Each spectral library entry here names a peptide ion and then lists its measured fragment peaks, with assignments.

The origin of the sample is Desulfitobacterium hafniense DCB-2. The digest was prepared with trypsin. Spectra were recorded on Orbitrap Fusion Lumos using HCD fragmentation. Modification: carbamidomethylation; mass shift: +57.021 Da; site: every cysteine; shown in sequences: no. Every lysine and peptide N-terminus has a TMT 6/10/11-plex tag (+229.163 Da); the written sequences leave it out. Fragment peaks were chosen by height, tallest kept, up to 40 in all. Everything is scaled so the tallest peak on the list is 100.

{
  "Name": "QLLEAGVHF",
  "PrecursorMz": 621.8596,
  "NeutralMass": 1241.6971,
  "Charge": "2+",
  "peaks": [[110.0717, 90, "imm(H)"], [110.0763, 1], [120.0813, 2, "imm(F)"], [138.0668, 3], [156.0775, 9], [166.0618, 3], [176.1605, 2], [178.2513, 3], [209.1406, 1, "internal-VH-28"], [212.1192, 1], [220.1091, 2], [230.1712, 13, "intact tag"], [237.1357, 3, "internal-VH"], [247.1979, 2], [257.1409, 8], [285.1359, 15, "y2-18"], [292.7036, 1], [303.1466, 43, "y2"], [330.2356, 10, "a1"], [357.2259, 3], [358.2307, 31, "b1"], [443.3204, 7, "a2"], [459.2373, 1, "y4"], [471.3154, 36, "b2"], [530.2747, 2, "y5"], [548.3244, 2], [556.4048, 4, "a3"], [584.4000, 29, "b3"], [685.4479, 8, "a4"], [687.4272, 1], [713.4429, 53, "b4"], [756.4850, 4, "a5"], [784.4801, 33, "b5"], [797.5112, 2], [813.5068, 3, "a6"], [823.4907, 2, "b6-18"], [824.4753, 2, "b6-17"], [841.5017, 100, "b6"], [912.5756, 18, "a7"], [940.5704, 23, "b7"]]
}
Probability correct: 0.99